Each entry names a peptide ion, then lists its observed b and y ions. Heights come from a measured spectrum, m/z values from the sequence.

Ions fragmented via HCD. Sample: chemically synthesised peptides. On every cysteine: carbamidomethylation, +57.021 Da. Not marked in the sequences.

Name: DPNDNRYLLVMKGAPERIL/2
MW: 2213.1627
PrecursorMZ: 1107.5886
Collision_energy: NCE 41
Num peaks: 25
213.087 8 b2
245.186 7 y2
327.130 25 b3
401.287 43 y3
442.157 7 b4
551.270 5 b9^2+
556.200 2 b5
627.382 31 y5
698.420 10 y6
712.301 4 b6
755.441 41 y7
829.992 5 y14^2+
883.536 22 y8
887.014 74 y15^2+
944.527 6 y16^2+
988.448 5 b8
1001.549 7 y17^2+
1014.576 33 y9
1050.075 100 y18^2+
1101.532 4 b9
1113.645 28 y10
1200.601 5 b10
1226.729 23 y11
1339.813 14 y12
1502.876 3 y13

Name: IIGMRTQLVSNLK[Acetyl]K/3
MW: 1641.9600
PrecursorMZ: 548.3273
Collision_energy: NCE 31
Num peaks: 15
147.113 4 y1
227.175 5 b2
284.197 1 b3
317.218 8 y2
430.302 2 y3
544.345 2 y4
631.377 9 y5
680.392 2 y11^2+
708.903 100 y12^2+
730.446 3 y6
765.445 29 y13^2+
800.445 3 b7
843.530 1 y7
913.529 2 b8
1213.672 2 b11

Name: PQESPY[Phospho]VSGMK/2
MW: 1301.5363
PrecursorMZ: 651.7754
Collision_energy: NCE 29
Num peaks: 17
147.113 33 y1
226.119 95 b2
278.153 4 y2
335.175 6 y3
355.161 42 b3
422.207 25 y4
431.182 27 y7^2+
442.193 26 b4
474.698 5 y8^2+
521.275 14 y5
603.249 10 y10^2+
764.305 4 y6
861.358 89 y7
881.344 4 b7
948.390 100 y8
1077.432 61 y9
1156.438 7 b10